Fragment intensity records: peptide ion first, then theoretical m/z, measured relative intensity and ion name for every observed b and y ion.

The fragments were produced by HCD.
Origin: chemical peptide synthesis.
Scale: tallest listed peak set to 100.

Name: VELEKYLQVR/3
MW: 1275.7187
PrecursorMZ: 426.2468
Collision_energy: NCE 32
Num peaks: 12
175.119 14 y1
229.118 22 b2
274.187 11 y2
402.246 28 y3
403.748 25 y6^2
468.269 8 y7^2
515.330 55 y4
524.811 12 y8^2
589.332 12 y9^2
678.393 100 y5
806.488 42 y6
935.531 21 y7

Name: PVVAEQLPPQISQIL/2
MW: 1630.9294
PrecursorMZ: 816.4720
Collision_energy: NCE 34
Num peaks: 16
132.102 7 y1
197.128 27 b2
245.186 17 y2
296.197 26 b3
367.234 17 b4
373.245 2 y3
460.277 1 y4
496.277 23 b5
624.335 58 b6
737.419 100 b7
798.472 5 y7
834.472 13 b8
895.525 64 y8
931.525 1 b9
1059.583 28 b10
1172.667 3 b11

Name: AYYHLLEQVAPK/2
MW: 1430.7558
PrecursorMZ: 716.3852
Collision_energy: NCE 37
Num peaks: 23
147.113 25 y1
235.108 14 b2
244.166 100 y2
315.203 24 y3
398.171 2 b3
414.271 4 y4
445.724 3 b7^2
509.753 1 b8^2
517.803 9 y9^2
535.230 29 b4
542.330 5 y5
599.335 1 y10^2
648.314 29 b5
671.372 6 y6
761.398 15 b6
784.456 14 y7
890.441 16 b7
897.540 12 y8
1018.499 15 b8
1034.599 5 y9
1117.568 3 b9
1188.605 1 b10
1197.663 1 y10

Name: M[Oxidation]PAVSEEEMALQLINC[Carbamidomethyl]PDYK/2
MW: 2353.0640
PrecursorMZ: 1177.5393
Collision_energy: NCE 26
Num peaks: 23
245.095 40 b2
310.176 23 y2
316.133 30 b3
415.201 76 b4
522.256 74 y4
682.286 37 y5
760.318 16 b7
796.329 100 y6
889.361 21 b8
909.413 68 y7
1020.401 27 b9
1022.498 71 y8
1091.438 30 b10
1104.022 14 y19^2
1150.556 67 y9
1263.640 61 y10
1332.581 18 b12
1334.677 49 y11
1445.665 17 b13
1465.718 26 y12
1558.749 17 b14
1594.760 18 y13
1939.878 40 y16

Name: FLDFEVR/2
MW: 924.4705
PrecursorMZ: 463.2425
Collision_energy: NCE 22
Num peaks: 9
175.119 2 y1
261.160 25 b2
274.187 4 y2
376.187 7 b3
389.708 2 y6^2
403.230 4 y3
550.298 14 y4
665.325 100 y5
778.409 14 y6

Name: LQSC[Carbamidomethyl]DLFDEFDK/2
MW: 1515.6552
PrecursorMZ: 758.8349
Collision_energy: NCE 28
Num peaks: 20
147.113 6 y1
242.150 67 b2
262.140 13 y2
329.182 9 b3
409.208 13 y3
489.213 2 b4
538.251 14 y4
604.240 4 b5
638.264 2 y10^2
653.278 20 y5
702.293 7 y11^2
717.324 2 b6
800.346 24 y6
864.392 1 b7
913.430 12 y7
979.419 2 b8
1028.457 15 y8
1188.488 15 y9
1275.520 100 y10
1370.557 1 b11

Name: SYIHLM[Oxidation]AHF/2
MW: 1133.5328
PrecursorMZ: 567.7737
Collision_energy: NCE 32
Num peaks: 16
166.086 100 y1
251.103 100 b2
303.145 36 y2
364.187 8 b3
374.182 14 y3
386.184 53 y6^2
442.726 41 y7^2
485.234 20 b8^2
501.246 29 b4
521.218 19 y4
614.330 17 b5
634.302 50 y5
761.365 16 b6
771.361 87 y6
832.402 19 b7
884.445 28 y7

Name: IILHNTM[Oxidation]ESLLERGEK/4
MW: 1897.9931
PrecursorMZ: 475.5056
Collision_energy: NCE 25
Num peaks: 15
147.113 2 y1
227.175 12 b2
366.206 2 y6^2
422.748 2 y7^2
466.264 5 y8^2
520.588 20 y13^3
530.785 7 y9^2
558.282 100 y14^3
595.977 53 y15^3
604.303 4 y10^2
618.321 2 y5
654.827 4 y11^2
711.848 16 y12^2
731.405 5 y6
780.378 8 y13^2

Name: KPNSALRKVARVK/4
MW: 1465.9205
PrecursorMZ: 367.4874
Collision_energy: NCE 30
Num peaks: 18
147.113 1 y1
246.181 1 y2
332.210 1 b9^3
376.584 2 y10^3
407.923 3 b11^3
414.598 2 y11^3
427.230 2 b4
428.796 2 y7^2
440.946 4 b12^3
446.949 54 y12^3
448.277 1 b8^2
473.319 7 y4
485.338 11 y8^2
520.856 11 y9^2
564.372 46 y10^2
572.388 4 y5
621.394 100 y11^2
700.483 2 y6

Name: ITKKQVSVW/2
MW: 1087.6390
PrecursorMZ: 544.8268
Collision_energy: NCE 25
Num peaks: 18
205.097 100 y1
215.139 22 b2
304.166 34 y2
343.234 3 b3
349.732 3 b6^2
391.198 6 y3
393.248 6 b7^2
437.761 25 y7^2
442.782 80 b8^2
471.329 5 b4
488.285 41 y8^2
599.388 6 b5
698.456 29 b6
746.420 16 y6
785.488 34 b7
874.515 30 y7
884.556 76 b8
975.562 10 y8

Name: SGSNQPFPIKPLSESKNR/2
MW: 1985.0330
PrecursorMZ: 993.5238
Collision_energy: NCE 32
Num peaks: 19
145.061 7 b2
175.119 14 y1
346.136 17 b4
474.194 34 b5
504.289 17 y4
571.247 7 b6
633.331 3 y5
634.870 28 y11^2
718.315 14 b7
720.363 7 y6
756.930 21 y13^2
921.497 7 y16^2
928.452 3 b9
930.500 100 y8
1058.595 34 y9
1171.679 7 y10
1268.732 83 y11
1415.801 10 y12
1512.853 55 y13

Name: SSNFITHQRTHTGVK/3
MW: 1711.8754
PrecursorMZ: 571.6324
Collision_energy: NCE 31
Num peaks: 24
147.113 18 y1
175.071 24 b2
246.181 2 y2
289.114 13 b3
303.203 6 y3
399.733 2 y7^2
404.250 8 y4
436.183 14 b4
463.762 7 y8^2
532.291 18 y9^2
536.270 3 b9^2
549.267 4 b5
582.815 80 y10^2
639.357 99 y11^2
642.357 2 y6
705.847 2 b12^2
712.891 88 y12^2
734.358 12 b13^2
769.913 100 y13^2
783.892 8 b14^2
813.429 22 y14^2
926.517 3 y8
1071.533 2 b9
1164.623 3 y10

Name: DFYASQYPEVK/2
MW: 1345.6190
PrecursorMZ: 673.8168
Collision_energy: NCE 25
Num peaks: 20
147.113 12 y1
246.181 10 y2
263.103 64 b2
375.224 3 y3
425.719 4 y7^2
426.166 53 b3
461.237 1 y8^2
472.277 60 y4
497.203 22 b4
542.769 25 y9^2
584.235 6 b5
616.303 1 y10^2
635.340 37 y5
712.294 5 b6
763.398 19 y6
850.430 100 y7
875.357 11 b7
921.468 92 y8
1084.531 46 y9
1200.521 2 b10

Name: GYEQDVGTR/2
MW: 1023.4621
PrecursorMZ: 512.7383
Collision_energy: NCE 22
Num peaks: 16
175.119 7 y1
221.092 100 b2
276.167 9 y2
333.188 93 y3
338.175 5 y6^2
350.135 28 b3
402.696 53 y7^2
432.257 28 y4
478.193 7 b4
484.228 13 y8^2
547.283 46 y5
593.220 7 b5
675.342 57 y6
692.289 9 b6
749.310 11 b7
804.385 57 y7